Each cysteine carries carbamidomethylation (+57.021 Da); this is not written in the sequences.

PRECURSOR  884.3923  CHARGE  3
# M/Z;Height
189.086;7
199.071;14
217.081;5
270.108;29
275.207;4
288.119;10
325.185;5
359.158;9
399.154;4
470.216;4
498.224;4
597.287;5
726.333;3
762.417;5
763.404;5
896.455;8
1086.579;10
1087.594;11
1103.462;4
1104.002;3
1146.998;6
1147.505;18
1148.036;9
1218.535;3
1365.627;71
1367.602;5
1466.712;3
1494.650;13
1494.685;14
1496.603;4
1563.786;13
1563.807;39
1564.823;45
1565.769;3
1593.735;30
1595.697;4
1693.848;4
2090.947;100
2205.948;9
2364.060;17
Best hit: DTAASDPDDAVVEPEENPFDFDKK
Match probability: 90%
PTMs: none | Formula: C114H167N27O46 | Monoisotopic mass: 2650.1559 Da | Precursor error: -0.3 ppm | Backbone bonds with an ion: 10 of 23 | Residues the ladder does not order: D1-T2, P7-V11, P14-N17, P18-D22
Interpreted peaks:
a2: 189.09
b2-H2O: 199.07
b2: 217.08
b3-H2O: 270.11
y2: 275.21
b3: 288.12
b4: 359.16
internal-PDDAVV: 597.29
y7: 896.46
y20^2: 1147.00
y11: 1365.63
b15-H2O: 1494.65
y12: 1494.69
y13: 1593.74
y18: 2090.95
y19: 2205.95
y21: 2364.06

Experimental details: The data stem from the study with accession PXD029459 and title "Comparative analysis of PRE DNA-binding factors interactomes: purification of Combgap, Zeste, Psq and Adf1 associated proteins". The sample is from Drosophila melanogaster. Experimental condition: strain: S2 cells; material: nuclear extract; extract: immunoprecipitation eluate. Proteins were cut into peptides with trypsin. Instrument: Orbitrap Fusion Lumos.